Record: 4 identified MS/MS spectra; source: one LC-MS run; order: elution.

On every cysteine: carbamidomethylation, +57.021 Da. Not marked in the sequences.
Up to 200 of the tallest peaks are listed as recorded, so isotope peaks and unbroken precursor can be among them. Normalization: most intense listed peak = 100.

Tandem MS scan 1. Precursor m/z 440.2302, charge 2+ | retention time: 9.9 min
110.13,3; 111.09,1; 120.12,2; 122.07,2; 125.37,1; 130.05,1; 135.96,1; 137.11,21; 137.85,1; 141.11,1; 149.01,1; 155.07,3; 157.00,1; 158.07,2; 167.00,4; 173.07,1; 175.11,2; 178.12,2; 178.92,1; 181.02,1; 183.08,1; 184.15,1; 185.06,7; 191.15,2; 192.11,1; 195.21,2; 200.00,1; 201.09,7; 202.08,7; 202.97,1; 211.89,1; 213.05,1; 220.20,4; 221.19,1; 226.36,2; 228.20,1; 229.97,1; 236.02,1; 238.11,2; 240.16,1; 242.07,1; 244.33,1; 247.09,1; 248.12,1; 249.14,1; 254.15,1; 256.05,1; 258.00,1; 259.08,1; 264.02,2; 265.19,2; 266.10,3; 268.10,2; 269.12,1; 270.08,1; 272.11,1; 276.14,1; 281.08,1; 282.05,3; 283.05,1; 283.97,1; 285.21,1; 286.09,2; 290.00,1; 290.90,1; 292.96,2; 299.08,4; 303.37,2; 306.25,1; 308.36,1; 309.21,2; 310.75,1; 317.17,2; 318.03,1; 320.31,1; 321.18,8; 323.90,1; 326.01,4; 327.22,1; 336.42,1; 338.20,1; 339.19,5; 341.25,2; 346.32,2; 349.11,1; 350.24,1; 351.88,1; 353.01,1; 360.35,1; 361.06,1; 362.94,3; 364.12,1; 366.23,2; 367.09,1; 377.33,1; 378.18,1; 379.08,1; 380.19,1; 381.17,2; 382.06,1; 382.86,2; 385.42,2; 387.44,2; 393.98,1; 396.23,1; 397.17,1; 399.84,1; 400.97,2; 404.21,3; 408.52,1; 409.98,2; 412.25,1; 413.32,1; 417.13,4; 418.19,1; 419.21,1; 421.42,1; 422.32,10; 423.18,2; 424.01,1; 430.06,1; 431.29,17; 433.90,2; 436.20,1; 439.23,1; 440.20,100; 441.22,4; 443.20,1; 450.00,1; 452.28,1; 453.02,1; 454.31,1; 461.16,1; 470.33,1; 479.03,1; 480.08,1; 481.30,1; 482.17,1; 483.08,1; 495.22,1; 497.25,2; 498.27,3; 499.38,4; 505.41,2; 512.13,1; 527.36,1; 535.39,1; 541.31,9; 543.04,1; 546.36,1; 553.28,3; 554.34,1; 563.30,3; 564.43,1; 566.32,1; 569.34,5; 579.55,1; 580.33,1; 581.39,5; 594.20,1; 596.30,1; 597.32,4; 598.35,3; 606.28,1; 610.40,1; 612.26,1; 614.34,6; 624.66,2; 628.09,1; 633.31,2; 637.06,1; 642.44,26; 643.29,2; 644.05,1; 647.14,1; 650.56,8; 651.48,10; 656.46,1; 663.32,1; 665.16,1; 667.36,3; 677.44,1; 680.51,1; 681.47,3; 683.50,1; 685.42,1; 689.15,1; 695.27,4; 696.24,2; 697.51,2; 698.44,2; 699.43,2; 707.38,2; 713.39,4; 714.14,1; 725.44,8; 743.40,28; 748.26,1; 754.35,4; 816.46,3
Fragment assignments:
  185.06 y1 +R(+10.01)
  299.08 y2 +N
  499.38 y4 +AE
  614.34 y5 +D
  713.39 y6 +V
  266.10 b2 +R(+10.01)V
  452.28 b4 +DA
  581.39 b5 +E
  695.27 b6 +N
  597.32 y5-NH3
  563.30 b5-H2O
  431.29 parent-H2O++
  564.43 b5-H2O 13C
  696.24 b6 13C
Suggested sequence: R(+10.01)VDAENR(+10.01) - high, 99%
Monoisotopic mass: 878.4473 Da | Species: Homo sapiens

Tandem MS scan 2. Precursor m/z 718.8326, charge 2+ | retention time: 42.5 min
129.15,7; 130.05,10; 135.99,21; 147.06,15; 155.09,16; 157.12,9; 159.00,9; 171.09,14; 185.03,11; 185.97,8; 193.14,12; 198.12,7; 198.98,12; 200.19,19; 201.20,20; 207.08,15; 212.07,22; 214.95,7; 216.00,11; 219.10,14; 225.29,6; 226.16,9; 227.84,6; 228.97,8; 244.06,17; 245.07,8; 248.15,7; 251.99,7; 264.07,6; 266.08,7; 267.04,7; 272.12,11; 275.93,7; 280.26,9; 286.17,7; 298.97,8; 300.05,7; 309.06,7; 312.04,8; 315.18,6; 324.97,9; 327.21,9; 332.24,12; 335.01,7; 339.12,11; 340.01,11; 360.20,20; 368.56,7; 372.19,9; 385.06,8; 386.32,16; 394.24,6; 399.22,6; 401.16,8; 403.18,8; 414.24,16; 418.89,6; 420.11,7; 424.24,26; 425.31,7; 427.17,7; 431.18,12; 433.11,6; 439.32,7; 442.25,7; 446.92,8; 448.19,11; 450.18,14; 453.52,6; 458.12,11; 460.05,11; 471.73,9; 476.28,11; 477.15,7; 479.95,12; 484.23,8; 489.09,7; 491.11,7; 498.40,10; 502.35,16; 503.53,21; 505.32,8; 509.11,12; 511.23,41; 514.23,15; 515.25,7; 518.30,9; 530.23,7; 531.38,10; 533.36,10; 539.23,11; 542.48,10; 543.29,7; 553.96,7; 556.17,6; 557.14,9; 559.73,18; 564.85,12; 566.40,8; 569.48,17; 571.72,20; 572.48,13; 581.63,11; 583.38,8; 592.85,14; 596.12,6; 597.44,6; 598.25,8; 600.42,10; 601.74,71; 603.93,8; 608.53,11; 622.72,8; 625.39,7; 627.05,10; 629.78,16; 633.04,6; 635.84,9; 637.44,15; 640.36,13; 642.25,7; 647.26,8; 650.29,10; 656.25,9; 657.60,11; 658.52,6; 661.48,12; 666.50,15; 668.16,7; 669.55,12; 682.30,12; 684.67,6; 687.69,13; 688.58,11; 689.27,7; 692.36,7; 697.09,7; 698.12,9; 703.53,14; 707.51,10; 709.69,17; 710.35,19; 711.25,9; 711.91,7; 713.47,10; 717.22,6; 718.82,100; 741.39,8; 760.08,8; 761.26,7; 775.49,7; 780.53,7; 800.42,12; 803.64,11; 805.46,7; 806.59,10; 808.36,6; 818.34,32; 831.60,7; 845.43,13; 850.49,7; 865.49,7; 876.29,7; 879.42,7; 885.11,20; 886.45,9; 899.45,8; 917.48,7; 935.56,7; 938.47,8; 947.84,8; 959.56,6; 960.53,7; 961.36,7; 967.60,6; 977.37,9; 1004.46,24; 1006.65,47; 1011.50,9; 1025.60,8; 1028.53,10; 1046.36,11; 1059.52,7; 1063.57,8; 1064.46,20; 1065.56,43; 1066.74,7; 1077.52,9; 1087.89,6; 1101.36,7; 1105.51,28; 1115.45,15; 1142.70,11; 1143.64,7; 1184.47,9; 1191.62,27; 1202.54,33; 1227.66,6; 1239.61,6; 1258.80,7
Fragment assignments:
  155.09 y1 +K(+8.01)
  212.07 y2 +G
  327.21 y3 +D
  424.24 y4 +P
  511.23 y5 +S
  818.34 y7 +CF
  917.48 y8 +V
  1004.46 y9 +S
  1105.51 y10 +T
  1202.54 y11 +P
  601.74 y11++
  332.24 b3 +AYP
  433.11 b4 +T
  207.08 a2
  135.99 Y immonium
  425.31 y4 13C
Suggested sequence: AYPTSVCFSPDGK(+8.01) - high, 99%
Monoisotopic mass: 1435.6533 Da | Species: Homo sapiens

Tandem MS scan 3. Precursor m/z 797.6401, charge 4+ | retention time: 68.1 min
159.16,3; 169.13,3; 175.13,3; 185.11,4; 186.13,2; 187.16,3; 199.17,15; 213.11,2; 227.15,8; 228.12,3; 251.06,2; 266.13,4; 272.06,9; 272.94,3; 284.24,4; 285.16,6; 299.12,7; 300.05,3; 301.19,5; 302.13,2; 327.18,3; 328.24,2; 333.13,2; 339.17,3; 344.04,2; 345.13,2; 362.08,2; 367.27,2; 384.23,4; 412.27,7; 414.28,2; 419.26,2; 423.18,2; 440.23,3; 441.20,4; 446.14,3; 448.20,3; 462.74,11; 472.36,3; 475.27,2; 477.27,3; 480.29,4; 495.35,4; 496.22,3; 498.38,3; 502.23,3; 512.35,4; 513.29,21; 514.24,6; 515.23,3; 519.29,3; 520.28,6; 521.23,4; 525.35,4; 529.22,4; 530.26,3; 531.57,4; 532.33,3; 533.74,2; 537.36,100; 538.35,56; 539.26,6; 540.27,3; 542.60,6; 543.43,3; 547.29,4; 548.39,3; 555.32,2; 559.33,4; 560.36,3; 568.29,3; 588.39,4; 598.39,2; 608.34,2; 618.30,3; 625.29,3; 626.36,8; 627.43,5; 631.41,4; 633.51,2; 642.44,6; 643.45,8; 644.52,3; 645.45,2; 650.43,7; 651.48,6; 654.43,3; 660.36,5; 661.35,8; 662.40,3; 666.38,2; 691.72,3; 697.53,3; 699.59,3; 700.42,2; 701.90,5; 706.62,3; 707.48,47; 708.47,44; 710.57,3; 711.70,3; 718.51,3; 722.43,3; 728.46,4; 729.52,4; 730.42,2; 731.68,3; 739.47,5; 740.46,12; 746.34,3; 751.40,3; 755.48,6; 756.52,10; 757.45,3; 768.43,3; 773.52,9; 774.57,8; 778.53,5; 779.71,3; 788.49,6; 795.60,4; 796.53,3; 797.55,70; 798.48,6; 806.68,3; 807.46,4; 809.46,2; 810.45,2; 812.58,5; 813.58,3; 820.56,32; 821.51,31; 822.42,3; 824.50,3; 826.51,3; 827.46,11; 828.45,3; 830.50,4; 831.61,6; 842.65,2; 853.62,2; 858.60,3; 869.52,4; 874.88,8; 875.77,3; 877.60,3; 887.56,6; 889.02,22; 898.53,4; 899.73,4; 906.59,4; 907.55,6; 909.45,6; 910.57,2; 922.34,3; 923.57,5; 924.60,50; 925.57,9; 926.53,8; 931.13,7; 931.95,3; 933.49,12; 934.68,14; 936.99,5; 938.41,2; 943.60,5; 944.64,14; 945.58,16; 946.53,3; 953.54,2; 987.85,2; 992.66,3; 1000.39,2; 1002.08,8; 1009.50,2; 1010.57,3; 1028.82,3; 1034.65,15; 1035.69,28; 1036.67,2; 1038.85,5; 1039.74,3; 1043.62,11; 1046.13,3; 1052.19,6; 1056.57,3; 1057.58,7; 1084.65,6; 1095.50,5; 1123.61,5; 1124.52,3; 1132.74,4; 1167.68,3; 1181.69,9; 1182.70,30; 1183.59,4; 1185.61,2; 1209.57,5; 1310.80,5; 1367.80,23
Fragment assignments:
  185.11 y1 +R(+10.01)
  513.29 y5
  626.36 y6 +L
  740.46 y7 +N
  827.46 y8 +S
  924.60 y9 +P
  462.74 y9++
  1084.65 y10 +C
  1185.61 y11 +T
  339.17 b3 +SK(+8.01)D
  502.23 b4 +Y
  909.45 b7 +EFM
  1095.50 b8 +W
  1209.57 b9 +N
  889.02 b14++
  945.58 b15++ +I
  1043.62 b17-H2O++
  159.16 W immonium
  514.24 y5 13C
  828.45 y8 13C
  910.57 b7 13C
  925.57 y9 13C
Suggested sequence: SK(+8.01)DYEFMWNPHLGYILTCPSNLGTGLR(+10.01) - high, 99%
Monoisotopic mass: 3186.5386 Da | Species: Homo sapiens

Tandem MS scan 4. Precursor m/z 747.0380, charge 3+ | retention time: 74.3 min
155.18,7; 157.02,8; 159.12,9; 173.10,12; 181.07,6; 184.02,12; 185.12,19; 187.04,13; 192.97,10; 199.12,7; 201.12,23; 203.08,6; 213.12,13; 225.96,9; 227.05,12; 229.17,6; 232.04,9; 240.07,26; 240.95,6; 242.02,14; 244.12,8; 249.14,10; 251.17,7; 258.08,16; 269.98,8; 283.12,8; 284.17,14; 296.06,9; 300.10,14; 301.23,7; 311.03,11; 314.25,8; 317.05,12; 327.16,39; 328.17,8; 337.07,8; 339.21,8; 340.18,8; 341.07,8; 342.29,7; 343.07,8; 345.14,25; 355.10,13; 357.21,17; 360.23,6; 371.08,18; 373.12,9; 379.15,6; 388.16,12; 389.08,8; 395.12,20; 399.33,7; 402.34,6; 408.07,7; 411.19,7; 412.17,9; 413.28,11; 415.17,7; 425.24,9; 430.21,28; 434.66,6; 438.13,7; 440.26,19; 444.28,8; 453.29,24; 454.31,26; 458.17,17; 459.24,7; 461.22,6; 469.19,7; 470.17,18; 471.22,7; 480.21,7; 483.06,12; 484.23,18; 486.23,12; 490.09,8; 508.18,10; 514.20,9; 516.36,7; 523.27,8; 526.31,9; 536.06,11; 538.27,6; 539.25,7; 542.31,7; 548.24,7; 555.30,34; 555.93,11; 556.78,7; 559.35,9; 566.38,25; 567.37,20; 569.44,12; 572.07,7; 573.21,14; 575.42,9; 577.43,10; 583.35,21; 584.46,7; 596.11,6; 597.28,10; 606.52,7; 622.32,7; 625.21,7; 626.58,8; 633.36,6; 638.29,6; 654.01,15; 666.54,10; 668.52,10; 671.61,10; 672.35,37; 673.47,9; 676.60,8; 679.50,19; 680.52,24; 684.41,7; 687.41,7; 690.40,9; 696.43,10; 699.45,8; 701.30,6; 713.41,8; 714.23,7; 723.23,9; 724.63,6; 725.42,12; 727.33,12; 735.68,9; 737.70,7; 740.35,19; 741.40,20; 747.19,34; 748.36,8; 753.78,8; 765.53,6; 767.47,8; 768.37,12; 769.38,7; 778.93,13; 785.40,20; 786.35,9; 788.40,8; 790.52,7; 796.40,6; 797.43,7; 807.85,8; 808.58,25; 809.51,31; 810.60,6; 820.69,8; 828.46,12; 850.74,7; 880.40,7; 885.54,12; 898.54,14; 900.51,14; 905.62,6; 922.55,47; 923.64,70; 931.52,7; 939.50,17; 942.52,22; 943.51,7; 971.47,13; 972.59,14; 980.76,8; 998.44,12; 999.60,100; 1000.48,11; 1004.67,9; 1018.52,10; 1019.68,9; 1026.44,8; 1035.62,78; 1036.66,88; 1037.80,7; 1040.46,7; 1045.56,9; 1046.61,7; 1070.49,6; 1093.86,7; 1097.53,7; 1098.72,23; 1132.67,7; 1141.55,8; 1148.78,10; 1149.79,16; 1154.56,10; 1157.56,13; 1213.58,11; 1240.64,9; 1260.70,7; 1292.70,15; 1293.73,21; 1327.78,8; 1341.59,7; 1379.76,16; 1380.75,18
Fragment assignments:
  185.12 y1 +R(+10.01)
  484.23 y4 +ELG
  555.30 y5 +A
  741.40 y6 +W
  828.46 y7 +S
  885.54 y8 +G
  942.52 y9 +G
  1213.58 y12 +DVG
  1341.59 y13 +Q
  671.61 y13++
  203.08 b2 +SD
  300.10 b3 +P
  413.28 b4 +L
  573.21 b5 +C
  672.35 b6 +V
  785.40 b7 +L
  898.54 b8 +L
  1141.55 b10 +QD
  1240.64 b11 +V
  767.47 b7-H2O
  999.60 y10 or b19++
  159.12 W immonium
  673.47 b6 13C
  786.35 b7 13C
  943.51 y9 13C
Suggested sequence: SDPLCVLLQDVGGGSWAELGR(+10.01) - high, 99%
Monoisotopic mass: 2238.0978 Da | Species: Homo sapiens

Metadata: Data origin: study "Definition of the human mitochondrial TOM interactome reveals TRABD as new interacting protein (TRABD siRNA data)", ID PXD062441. Biological source: Homo sapiens. Sample conditions: strain: HEK293 Flp-In T-REx; material: whole cell lysate; medium: SILAC DMEM high glucose with 10% dialyzed FBS; time: 72 h after siRNA transfection; silac mix: TRABD siRNA versus non-targeting siRNA. enzyme=trypsin. Fragmentation was carried out by HCD, with Orbitrap Ascend as the instrument. Expect fragment mass errors of up to 0.5 m/z.